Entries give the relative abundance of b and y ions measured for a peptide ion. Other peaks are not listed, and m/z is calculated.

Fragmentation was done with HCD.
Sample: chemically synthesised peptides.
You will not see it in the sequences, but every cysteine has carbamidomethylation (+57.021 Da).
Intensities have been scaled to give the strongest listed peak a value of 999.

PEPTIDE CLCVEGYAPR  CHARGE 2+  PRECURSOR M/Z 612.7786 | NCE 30
175.119 | 40 [y1]
272.172 | 120 [y2]
274.122 | 310 [b2]
343.209 | 110 [y3]
434.153 | 350 [b3]
476.221 | 40 [y8 2+]
506.272 | 50 [y4]
533.221 | 40 [b4]
563.294 | 420 [y5]
662.264 | 20 [b5]
692.336 | 619 [y6]
791.405 | 450 [y7]
951.435 | 999 [y8]
1064.519 | 40 [y9]

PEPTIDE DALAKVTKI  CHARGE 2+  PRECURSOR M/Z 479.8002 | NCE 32
132.102 | 265 [y1]
187.071 | 887 [b2]
260.197 | 296 [y2]
294.708 | 61 [y5 2+]
300.155 | 581 [b3]
330.226 | 163 [y6 2+]
361.245 | 316 [y3]
371.193 | 235 [b4]
386.768 | 387 [y7 2+]
414.253 | 41 [b8 2+]
422.287 | 173 [y8 2+]
460.313 | 235 [y4]
499.287 | 61 [b5]
588.408 | 398 [y5]
598.356 | 316 [b6]
659.445 | 999 [y6]
699.404 | 255 [b7]
772.529 | 377 [y7]
827.499 | 82 [b8]

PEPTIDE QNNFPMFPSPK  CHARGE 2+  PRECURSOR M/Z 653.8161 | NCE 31
147.113 | 130 [y1]
243.109 | 130 [b2]
244.166 | 320 [y2]
331.198 | 60 [y3]
357.152 | 70 [b3]
402.210 | 80 [y7 2+]
428.250 | 350 [y4]
504.220 | 40 [b4]
575.319 | 160 [y5]
706.359 | 90 [y6]
803.412 | 999 [y7]
950.480 | 120 [y8]
1064.523 | 130 [y9]
1178.566 | 50 [y10]

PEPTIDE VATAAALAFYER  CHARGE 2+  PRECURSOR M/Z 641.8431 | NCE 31
171.113 | 460 [b2]
175.119 | 160 [y1]
272.160 | 290 [b3]
304.162 | 70 [y2]
343.198 | 120 [b4]
399.711 | 20 [y6 2+]
414.235 | 140 [b5]
467.225 | 130 [y3]
485.272 | 110 [b6]
598.356 | 40 [b7]
614.293 | 490 [y4]
685.330 | 999 [y5]
798.414 | 809 [y6]
869.452 | 979 [y7]
940.489 | 889 [y8]
1011.526 | 400 [y9]
1112.573 | 370 [y10]
1183.611 | 100 [y11]

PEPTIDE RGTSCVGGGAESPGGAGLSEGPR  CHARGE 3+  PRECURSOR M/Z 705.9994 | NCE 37
175.119 | 60 [y1]
272.172 | 30 [y2]
329.193 | 360 [y3]
359.669 | 70 [b7 2+]
388.179 | 100 [b8 2+]
416.690 | 130 [b9 2+]
452.209 | 60 [b10 2+]
458.236 | 50 [y4]
499.257 | 529 [y11 2+]
542.773 | 50 [y12 2+]
545.268 | 310 [y5]
562.240 | 140 [b5]
658.352 | 100 [y6]
661.309 | 150 [b6]
715.373 | 470 [y7]
718.330 | 120 [b7]
775.352 | 110 [b8]
786.410 | 150 [y8]
832.373 | 430 [b9]
843.432 | 340 [y9]
900.453 | 849 [y10]
903.410 | 380 [b10]
997.506 | 999 [y11]
1032.453 | 490 [b11]
1084.538 | 250 [y12]
1119.485 | 350 [b12]
1213.581 | 70 [y13]